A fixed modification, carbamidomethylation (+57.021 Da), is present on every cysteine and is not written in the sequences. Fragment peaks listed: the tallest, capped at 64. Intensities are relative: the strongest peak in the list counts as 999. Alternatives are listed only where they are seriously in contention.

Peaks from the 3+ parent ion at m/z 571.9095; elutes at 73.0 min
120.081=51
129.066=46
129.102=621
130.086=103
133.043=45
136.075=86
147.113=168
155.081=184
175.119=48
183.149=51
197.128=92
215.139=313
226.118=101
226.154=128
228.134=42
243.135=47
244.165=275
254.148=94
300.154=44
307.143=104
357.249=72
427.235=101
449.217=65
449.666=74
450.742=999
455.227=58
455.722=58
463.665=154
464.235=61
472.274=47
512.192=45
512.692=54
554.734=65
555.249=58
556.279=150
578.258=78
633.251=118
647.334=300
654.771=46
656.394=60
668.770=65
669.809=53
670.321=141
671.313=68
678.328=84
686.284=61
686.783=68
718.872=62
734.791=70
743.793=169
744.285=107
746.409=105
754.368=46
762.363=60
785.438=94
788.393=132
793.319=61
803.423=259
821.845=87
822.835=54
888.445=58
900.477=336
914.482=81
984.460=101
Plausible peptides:
1. AGVDMTSPEPIEAACK, carrying a calcium ion in place of two protons (+37.947 Da) at an undetermined site (prob. 0.90)
Taxon: Bacillus atrophaeus
Peak identities:
y1	147.11
y2	307.14
y4	449.22
y5	578.26
y7	788.39
y12²⁺	686.28
y13²⁺	743.79
y14²⁺	793.32
y15²⁺	821.85
b2	129.07
b3	228.13
y1-H2O	129.10
y1-NH3	130.09
y13-H2O²⁺	734.79
immonium C(cam)	133.04
y12²⁺ 13C	686.78

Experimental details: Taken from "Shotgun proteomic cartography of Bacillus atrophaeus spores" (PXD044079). Source organism: Bacillus atrophaeus ATCC 9372. Recorded for this sample: strain: ATCC 9372; material: spores; extract: SDS-PAGE single band, trypsin digest. Peptides were generated by digestion with trypsin. The data come from Q Exactive HF.